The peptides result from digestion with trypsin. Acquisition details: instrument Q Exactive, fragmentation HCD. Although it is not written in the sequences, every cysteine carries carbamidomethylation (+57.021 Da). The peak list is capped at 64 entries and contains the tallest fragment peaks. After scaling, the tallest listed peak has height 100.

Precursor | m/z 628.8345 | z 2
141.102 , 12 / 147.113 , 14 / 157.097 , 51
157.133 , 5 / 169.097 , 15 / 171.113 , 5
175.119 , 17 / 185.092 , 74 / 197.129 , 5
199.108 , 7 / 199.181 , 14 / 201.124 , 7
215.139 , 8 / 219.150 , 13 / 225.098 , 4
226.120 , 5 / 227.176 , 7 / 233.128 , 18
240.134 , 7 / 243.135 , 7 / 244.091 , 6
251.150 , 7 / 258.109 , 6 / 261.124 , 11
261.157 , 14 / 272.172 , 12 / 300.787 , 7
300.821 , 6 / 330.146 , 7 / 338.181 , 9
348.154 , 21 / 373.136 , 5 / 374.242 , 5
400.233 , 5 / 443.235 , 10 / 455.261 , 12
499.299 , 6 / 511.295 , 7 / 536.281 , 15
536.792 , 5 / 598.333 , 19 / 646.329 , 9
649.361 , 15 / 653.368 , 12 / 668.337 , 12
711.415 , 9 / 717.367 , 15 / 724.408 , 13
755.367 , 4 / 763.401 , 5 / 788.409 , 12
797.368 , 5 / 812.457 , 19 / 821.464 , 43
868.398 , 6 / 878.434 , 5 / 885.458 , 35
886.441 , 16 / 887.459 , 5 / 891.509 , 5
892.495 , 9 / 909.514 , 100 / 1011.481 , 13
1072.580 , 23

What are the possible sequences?
SPYPTISHINK
Certainty: very strong
Close rivals: none found

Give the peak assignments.
m/z 147.113: y1
m/z 261.157: y2
m/z 374.242: y3
m/z 511.295: y4
m/z 598.333: y5
m/z 711.415: y6
m/z 812.457: y7
m/z 909.514: y8
m/z 455.261: y8^2
m/z 1072.580: y9
m/z 536.792: y9^2
m/z 185.092: b2
m/z 348.154: b3
m/z 891.509: y8-H2O
m/z 892.495: y8-NH3
m/z 330.146: b3-H2O
m/z 157.097: a2
m/z 171.113: internal PT-CO
m/z 197.129: internal TI-H2O
m/z 199.108: internal PT
m/z 201.124: internal IS
m/z 215.139: internal TI
m/z 225.098: internal SH
m/z 233.128: internal PY-CO
m/z 251.150: internal HI
m/z 261.124: internal PY
m/z 338.181: internal ISH
m/z 536.281: internal PTISH

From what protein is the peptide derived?
Maleylacetoacetate isomerase (Gstz1, P57113), residues 181 to 191.

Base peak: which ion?
The signal at m/z 909.514 is annotated y8: the last 8 residues (PTISHINK), charge 1+.

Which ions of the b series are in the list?
b2 and b3.